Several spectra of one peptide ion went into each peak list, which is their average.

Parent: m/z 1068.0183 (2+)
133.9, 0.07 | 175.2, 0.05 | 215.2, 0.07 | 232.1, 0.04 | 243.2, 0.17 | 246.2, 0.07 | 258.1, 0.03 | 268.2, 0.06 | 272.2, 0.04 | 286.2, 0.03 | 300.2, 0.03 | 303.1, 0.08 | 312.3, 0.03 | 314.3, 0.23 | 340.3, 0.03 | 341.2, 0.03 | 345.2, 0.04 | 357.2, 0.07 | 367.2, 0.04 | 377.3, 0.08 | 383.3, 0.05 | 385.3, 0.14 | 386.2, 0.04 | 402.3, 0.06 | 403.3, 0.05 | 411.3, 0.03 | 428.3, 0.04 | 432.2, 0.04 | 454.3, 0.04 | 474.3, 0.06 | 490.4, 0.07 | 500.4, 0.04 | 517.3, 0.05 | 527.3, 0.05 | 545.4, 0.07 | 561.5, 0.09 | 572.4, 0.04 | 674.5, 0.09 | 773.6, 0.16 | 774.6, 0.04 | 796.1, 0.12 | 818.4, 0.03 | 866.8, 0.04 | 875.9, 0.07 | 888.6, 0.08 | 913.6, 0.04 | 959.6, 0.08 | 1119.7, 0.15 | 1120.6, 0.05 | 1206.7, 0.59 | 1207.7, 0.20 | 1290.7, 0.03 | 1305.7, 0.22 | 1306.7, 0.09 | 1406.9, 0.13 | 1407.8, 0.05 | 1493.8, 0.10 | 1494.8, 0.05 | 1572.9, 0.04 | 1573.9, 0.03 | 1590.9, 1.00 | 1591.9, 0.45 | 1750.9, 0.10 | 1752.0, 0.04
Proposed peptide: LEAAC[Carbamidomethyl]PSTVSC[Carbamidomethyl]ADVLALMAR
P(correct): 0.99
Alternative assignments: -
PTMs: carbamidomethylation on C5 and carbamidomethylation on C11
Monoisotopic mass: 2134.0221 Da
Explained intensity: 82%
Cleavages seen: 18 of 19
Order not shown by the fragments: L1-E2
Explained peaks: y1 (175.2), y2 (246.2), y3 (377.3), y4 (490.4), y5 (561.5), y6 (674.5), y7 (773.6), y8 (888.6), y9 (959.6), y10 (1119.7), y11 (1206.7), y12 (1305.7), y13 (1406.9), y14 (1493.8), y15 (1590.9), y15^2+ (796.1), y16 (1750.9), y16^2+ (875.9), b2 (243.2), b3 (314.3), b4 (385.3), b5 (545.4), y15-H2O (1572.9), b4-H2O (367.2), b5-H2O (527.3), a2 (215.2), a3 (286.2), a4 (357.2), a5 (517.3), b4 isotope (386.2), y7 isotope (774.6), y10 isotope (1120.6), y11 isotope (1207.7), y12 isotope (1306.7), y13 isotope (1407.8), y14 isotope (1494.8), y15 isotope (1591.9), y16 isotope (1752.0)

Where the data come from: The sample is from Zea mays. Fragmentation was carried out by HCD. Fragment m/z values are accurate only to about 0.5.